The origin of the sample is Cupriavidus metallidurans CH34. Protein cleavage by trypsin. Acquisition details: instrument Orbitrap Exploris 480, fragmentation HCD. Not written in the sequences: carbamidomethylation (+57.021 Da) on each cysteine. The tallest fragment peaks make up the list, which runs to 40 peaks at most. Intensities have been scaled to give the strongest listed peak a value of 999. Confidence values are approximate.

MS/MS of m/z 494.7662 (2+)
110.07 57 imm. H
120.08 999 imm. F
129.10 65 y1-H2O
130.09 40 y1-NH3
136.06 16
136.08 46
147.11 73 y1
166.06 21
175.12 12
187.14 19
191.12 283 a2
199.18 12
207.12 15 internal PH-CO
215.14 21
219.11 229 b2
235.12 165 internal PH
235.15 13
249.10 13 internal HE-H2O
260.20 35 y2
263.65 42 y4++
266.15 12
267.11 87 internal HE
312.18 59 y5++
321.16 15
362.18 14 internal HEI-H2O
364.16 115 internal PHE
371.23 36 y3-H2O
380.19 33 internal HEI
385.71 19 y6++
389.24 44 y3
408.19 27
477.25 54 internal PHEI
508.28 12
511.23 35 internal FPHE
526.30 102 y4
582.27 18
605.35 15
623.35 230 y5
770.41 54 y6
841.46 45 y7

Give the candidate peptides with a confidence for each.
FAFPHEIK (99%)

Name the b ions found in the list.
b2.

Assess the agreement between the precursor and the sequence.
The theoretical m/z is 494.7662, which gives an error of 0.0 ppm.